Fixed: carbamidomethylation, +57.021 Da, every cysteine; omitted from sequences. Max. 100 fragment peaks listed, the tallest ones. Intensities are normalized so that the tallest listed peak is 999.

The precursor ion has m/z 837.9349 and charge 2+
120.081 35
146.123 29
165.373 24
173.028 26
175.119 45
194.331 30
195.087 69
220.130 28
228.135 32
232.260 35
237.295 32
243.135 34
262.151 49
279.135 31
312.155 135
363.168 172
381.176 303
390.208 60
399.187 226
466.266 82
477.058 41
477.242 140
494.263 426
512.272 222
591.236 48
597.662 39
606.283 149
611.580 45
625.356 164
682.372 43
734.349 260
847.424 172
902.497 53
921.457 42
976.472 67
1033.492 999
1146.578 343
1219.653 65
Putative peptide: QVTSLLGELQESQSR 99%
Formula: C69H119N21O27; Precursor mass error: -1.9 ppm; Bonds covered: 11 of 14; Protein match: NF-kappa-B essential modulator (IKBKG, Q9Y6K9); Residues: 145-159; Residues the ladder does not order: Q1-V2, T3-L5
Assigned peaks:
1033.49,y9
1146.58,y10
734.35,y6
399.19,b4-NH3
512.27,b5-NH3
847.42,y7
625.36,b6-NH3
606.28,y5
477.24,y4
312.16,b3-NH3
976.47,y8
390.21,y3
262.15,y2
175.12,y1
682.37,b7-NH3
243.14,int. EL
228.14,b2

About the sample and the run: In terms of species, the sample is from Homo sapiens. The sample: run type: fraction series; strain: Hep3B; material: cells; health: hepatocellular carcinoma; method: Q Exactive, data-dependent LC-MS/MS; fraction: fraction 7. Fragmentation: HCD.